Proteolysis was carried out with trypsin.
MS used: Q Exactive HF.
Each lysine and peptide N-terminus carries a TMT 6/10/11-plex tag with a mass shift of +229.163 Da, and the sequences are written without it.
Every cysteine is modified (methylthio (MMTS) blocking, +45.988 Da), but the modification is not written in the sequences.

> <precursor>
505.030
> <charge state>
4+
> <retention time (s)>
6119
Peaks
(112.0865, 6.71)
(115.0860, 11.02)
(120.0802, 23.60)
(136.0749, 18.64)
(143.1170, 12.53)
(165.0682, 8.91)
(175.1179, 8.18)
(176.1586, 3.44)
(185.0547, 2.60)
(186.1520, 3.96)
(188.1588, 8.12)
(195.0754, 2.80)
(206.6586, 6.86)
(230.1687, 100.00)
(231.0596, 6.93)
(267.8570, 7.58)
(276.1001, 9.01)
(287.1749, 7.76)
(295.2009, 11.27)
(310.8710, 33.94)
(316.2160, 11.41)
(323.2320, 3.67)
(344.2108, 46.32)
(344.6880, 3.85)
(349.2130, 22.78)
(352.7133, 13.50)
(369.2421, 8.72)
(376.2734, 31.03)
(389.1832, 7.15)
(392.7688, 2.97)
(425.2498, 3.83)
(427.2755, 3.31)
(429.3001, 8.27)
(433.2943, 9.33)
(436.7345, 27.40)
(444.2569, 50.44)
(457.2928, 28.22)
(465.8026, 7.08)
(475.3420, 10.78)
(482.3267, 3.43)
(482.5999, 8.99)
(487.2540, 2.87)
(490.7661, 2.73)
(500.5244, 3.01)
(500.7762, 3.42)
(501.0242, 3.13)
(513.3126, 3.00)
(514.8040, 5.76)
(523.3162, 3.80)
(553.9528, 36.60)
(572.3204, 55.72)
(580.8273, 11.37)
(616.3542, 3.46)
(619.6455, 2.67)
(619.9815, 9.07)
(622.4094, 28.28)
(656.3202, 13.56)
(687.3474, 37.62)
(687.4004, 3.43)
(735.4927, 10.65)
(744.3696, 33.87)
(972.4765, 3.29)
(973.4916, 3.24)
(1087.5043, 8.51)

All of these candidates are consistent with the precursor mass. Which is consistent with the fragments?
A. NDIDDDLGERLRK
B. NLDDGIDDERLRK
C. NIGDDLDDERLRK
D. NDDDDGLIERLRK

Option B. Matching b and y ions: 11 for A, 18 for B, 14 for C and 7 for D.

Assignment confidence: high, 99%
Labelled peaks: 376.2734 = y1; 323.2320 = y3(2+); 267.8570 = y4(3+); 465.8026 = y5(2+); 310.8710 = y5(3+); 523.3162 = y6(2+); 349.2130 = y6(3+); 580.8273 = y7(2+); 425.2498 = y8(3+); 444.2569 = y9(3+); 482.5999 = y10(3+); 344.2108 = b1; 457.2928 = b2; 572.3204 = b3; 687.3474 = b4; 744.3696 = b5; 972.4765 = b7; 1087.5043 = b8; 392.7688 = y4-NH3(2+); 514.8040 = y6-NH3(2+); 316.2160 = a1; 429.3001 = a2; 500.5244 = precursor-H2O(4+); 500.7762 = precursor-NH3(4+); 231.0596 = int(DD); 112.0865 = immonium R-NH3; 230.1687 = whole tag; 501.0242 = precursor-NH3(4+) iso1